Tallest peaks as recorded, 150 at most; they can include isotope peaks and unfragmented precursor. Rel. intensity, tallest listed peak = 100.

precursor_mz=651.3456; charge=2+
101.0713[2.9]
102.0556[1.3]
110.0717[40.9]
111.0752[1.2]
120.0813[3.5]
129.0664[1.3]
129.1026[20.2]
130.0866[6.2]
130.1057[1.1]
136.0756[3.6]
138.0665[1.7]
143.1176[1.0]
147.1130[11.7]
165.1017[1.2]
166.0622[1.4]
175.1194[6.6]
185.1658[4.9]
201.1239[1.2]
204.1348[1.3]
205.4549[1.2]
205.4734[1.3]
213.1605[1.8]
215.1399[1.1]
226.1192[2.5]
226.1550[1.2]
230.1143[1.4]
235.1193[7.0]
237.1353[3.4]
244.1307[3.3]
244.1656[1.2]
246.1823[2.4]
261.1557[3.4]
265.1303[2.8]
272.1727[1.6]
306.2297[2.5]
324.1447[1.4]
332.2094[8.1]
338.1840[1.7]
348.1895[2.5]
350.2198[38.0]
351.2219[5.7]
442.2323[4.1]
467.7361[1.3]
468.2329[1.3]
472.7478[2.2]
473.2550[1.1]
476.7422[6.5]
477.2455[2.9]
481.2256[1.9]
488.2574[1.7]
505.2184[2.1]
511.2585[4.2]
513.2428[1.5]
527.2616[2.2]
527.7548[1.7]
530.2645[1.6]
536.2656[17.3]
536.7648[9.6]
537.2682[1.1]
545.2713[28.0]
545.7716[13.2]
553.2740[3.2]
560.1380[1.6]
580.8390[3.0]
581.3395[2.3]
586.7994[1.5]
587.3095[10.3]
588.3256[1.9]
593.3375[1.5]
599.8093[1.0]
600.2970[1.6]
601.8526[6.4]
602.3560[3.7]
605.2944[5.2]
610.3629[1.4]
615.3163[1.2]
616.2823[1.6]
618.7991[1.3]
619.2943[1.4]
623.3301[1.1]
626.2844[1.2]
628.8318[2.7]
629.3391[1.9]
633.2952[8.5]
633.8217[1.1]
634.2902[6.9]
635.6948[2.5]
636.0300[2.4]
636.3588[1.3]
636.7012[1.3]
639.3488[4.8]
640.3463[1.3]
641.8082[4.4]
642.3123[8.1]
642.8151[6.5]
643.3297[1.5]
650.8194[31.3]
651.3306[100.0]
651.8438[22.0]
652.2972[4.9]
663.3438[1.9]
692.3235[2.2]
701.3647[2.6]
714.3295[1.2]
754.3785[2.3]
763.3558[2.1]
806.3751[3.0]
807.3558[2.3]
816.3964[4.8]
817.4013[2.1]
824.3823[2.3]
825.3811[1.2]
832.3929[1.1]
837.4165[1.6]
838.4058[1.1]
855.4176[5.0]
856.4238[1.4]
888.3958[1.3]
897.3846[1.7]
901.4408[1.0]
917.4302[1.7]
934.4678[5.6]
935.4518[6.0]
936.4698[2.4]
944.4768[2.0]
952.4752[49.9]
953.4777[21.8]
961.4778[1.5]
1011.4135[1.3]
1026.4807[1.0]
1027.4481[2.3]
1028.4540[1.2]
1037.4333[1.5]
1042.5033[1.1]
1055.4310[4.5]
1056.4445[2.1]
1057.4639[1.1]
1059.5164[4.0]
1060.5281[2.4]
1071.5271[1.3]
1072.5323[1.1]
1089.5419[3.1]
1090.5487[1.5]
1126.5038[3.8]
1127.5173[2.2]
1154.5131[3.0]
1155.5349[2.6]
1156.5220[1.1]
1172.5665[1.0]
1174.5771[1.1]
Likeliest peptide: LVHPTDKYSNK - 0.99
Monoisotopic mass: 1300.6776 Da; Matched intensity: 49%; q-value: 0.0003; Protein: Cytoplasmic FMR1-interacting protein 1 (CYFIP1, Q7L576); Protein's organism: Homo sapiens; Neutral mass: 1300.677 Da
Identified fragments: 110.0717 = imm. H, 111.0752 = imm. H M+1, 129.1026 = y(1)-H2O, 130.0866 = y(1)-NH3, 130.1057 = y(1)-H2O M+1, 136.0756 = imm. Y, 147.1130 = y(1), 185.1658 = a(2), 213.1605 = b(2), 235.1193 = internal HP, 237.1353 = internal VH, 244.1307 = y(2)-NH3, 261.1557 = y(2), 332.2094 = b(3)-H2O, 348.1895 = y(3), 350.2198 = b(3), 351.2219 = b(3) M+1, 442.2323 = internal PTDK, 467.7361 = y(8)-H2O²⁺, 468.2329 = y(8)-NH3²⁺, 476.7422 = y(8)²⁺, 477.2455 = y(8)²⁺ M+1, 511.2585 = y(4), 536.2656 = y(9)-H2O²⁺, 536.7648 = y(9)-H2O²⁺ M+1, 537.2682 = y(9)-H2O²⁺ M+2, 545.2713 = y(9)²⁺, 545.7716 = y(9)²⁺ M+1, 605.2944 = internal PTDKY, 639.3488 = y(5), 640.3463 = y(5) M+1, 663.3438 = b(6), 692.3235 = internal PTDKYS, 754.3785 = y(6), 837.4165 = y(7)-H2O, 838.4058 = y(7)-NH3, 855.4176 = y(7), 856.4238 = y(7) M+1, 934.4678 = y(8)-H2O, 935.4518 = y(8)-NH3, 952.4752 = y(8), 953.4777 = y(8) M+1, 1071.5271 = y(9)-H2O, 1072.5323 = y(9)-H2O M+1, 1089.5419 = y(9), 1090.5487 = y(9) M+1

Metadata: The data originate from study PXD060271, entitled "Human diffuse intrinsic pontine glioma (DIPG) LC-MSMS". Sample species: Homo sapiens. Proteolysis: trypsin. For these measurements the instrument was Q Exactive HF and fragmentation was done by HCD.